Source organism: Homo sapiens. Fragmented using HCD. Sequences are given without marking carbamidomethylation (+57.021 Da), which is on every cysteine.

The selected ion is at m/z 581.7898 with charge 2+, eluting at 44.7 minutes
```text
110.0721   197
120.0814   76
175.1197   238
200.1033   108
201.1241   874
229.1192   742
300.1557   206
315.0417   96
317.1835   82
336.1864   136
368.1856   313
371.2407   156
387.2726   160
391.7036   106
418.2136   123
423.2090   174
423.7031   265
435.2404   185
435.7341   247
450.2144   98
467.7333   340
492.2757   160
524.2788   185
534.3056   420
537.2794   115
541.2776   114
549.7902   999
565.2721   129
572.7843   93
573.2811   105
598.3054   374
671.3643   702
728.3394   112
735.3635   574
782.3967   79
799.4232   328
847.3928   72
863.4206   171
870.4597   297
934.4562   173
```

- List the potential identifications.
  DLAQHYLM(+15.99)R
Confidence: 99%

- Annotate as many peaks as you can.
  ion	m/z
p-64^2	549.7902
a2	201.1241
b2	229.1192
y5-64	671.3643
y5	735.3635
y4-64	534.3056
y4	598.3054
y7^2	467.7333
y6-64	799.4232
y5^2	368.1856
y7-64	870.4597
y6-17^2	423.7031
y7-64^2	435.7341
y1	175.1197
b3	300.1557
immonium H	110.0721
y3	435.2404
y8^2	524.2788
y7	934.4562
y6	863.4206
y8-64^2	492.2757
y3-64	371.2407
y5-64^2	336.1864
b5	565.2721
y3-17	418.2136
a5	537.2794
b6	728.3394
int(AQ)	200.1033
p-17^2	573.2811
p-18^2	572.7843

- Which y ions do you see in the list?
  y1, y3, y4, y5, y6, y7 and y8.

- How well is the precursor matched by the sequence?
  Theoretical m/z 581.7873; mass error +4.3 ppm.